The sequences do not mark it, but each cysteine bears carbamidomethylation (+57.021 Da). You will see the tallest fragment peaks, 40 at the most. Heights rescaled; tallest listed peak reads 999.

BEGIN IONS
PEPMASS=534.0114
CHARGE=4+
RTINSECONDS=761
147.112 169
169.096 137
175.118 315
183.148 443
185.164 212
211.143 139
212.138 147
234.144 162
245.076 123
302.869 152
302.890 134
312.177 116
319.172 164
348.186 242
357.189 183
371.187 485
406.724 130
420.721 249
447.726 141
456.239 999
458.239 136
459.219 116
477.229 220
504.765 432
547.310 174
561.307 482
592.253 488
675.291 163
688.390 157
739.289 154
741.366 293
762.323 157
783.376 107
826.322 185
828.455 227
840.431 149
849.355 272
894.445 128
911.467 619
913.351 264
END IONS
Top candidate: KFAQEHVAPLVSSM[Oxidation]DENSK
P(correct): 0.99
Modifications: oxidation on M14 | Molecular formula: C91H145N25O32S | Calculated mass: 2132.0208 Da | Precursor error: -2.0 ppm | Intensity explained: 77% | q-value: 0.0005 | From protein: Short/branched chain specific acyl-CoA dehydrogenase, mitochondrial (Acadsb, Q9DBL1) | Protein positions: 70-88 | Precursor neutral mass: 2132.016 Da
Peak annotations:
y1: 147.11
int. AP: 169.10
int. PL-CO: 183.15
int. PL: 211.14
y2: 234.14
int. DE: 245.08
y3: 348.19
b6(2+): 371.19
b7(2+): 420.72
b8-NH3(2+): 447.73
b8(2+): 456.24
b4-NH3: 458.24
y4-H2O: 459.22
y4: 477.23
b9(2+): 504.77
b10(2+): 561.31
y5: 592.25
y6-CH4SO: 675.29
y6: 739.29
b6: 741.37
y7-CH4SO: 762.32
y7: 826.32
b7: 840.43
y8-CH4SO: 849.36
b8-NH3: 894.45
b8: 911.47
y8: 913.35

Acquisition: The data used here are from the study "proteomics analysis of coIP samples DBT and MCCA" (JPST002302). Sample origin: Mus musculus. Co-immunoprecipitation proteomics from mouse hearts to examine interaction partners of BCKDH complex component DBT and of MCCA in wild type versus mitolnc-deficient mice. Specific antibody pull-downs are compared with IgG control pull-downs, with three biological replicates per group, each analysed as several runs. Conditions of this sample: genotype: wild type; treatment: anti-DBT antibody pull-down. The proteins had been digested by trypsin. Mass spectrometer Q Exactive, fragmentation HCD.